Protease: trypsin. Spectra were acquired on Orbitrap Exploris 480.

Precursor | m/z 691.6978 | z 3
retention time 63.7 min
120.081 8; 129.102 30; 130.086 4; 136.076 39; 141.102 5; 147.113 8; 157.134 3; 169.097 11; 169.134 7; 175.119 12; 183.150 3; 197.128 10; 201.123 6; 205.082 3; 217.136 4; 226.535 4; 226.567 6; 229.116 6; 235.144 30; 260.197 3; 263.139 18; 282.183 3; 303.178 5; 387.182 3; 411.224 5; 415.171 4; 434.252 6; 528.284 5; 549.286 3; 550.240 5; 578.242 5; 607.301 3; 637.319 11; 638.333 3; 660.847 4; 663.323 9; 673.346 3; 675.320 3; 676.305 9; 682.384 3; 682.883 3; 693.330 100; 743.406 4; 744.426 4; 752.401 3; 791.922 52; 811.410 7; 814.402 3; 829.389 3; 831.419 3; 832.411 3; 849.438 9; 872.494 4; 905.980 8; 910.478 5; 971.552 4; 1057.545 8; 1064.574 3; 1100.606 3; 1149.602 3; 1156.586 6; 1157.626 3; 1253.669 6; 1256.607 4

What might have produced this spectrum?
YVIDPVIPENLRDDKMR, probability 0.99

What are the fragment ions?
{"y1": 175.119, "y3": 434.252, "y4": 549.286, "y10^2": 637.319, "y12^2": 743.406, "y13^2": 791.922, "y14^2": 849.438, "y15^2": 905.980, "b2": 263.139, "b11": 1253.669, "y10-NH3": 1256.607, "b14-H2O^2": 811.410, "a2": 235.144, "immonium Y": 136.076}

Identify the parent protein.
S-adenosylmethionine synthase (metK, H9UAG0), residues 217 to 233.

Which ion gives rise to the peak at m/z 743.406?
Peak at m/z 743.406, assigned y12^2: the last 12 residues (VIPENLRDDKMR), charge 2+.

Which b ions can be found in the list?
b2 and b11.